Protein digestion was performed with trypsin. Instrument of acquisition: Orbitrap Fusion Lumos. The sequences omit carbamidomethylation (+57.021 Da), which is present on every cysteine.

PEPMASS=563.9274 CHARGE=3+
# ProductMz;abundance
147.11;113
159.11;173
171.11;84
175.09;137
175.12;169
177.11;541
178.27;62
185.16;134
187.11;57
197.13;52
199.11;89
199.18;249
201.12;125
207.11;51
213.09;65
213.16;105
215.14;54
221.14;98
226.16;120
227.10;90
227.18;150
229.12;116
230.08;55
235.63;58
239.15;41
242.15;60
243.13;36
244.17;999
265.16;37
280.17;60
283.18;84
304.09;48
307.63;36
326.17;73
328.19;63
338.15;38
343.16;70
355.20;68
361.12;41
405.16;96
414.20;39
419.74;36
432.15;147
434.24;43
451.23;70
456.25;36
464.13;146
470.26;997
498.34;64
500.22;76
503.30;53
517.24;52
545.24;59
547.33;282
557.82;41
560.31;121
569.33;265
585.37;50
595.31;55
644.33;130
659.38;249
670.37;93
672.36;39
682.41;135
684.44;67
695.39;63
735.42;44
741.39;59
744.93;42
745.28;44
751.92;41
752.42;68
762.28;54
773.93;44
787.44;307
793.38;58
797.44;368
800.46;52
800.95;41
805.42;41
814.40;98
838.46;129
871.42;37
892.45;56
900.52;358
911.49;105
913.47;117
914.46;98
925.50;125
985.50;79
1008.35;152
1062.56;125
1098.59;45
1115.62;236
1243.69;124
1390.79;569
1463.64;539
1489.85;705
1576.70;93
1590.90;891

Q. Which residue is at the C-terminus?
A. K (lysine).

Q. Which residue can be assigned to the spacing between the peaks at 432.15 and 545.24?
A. Gap of 113.09 observed, consistent with residue mass 113.08 for leucine or isoleucine (L/I).

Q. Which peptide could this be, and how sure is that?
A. AMNDLCGMDLVPEPK
Estimated probability: 99%
Competing matches: none close

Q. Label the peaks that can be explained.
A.
m/z 147.11: y1+
m/z 175.09: a2+
m/z 187.11: y3++
m/z 226.16: y2-H2O+
m/z 235.63: y4++
m/z 244.17: y2+
m/z 304.09: internal GMD
m/z 326.17: internal VPE
m/z 328.19: internal DLV
m/z 343.16: internal NDL
m/z 355.20: y3-H2O+
m/z 361.12: internal MND
m/z 432.15: b4+
m/z 464.13: internal CGMD
m/z 470.26: y4+
m/z 517.24: a5+
m/z 545.24: b5+
m/z 569.33: y5+
m/z 682.41: y6+
m/z 745.28: b7-NH3+
m/z 762.28: b7+
m/z 797.44: y7+
m/z 985.50: y9+
m/z 1008.35: b9+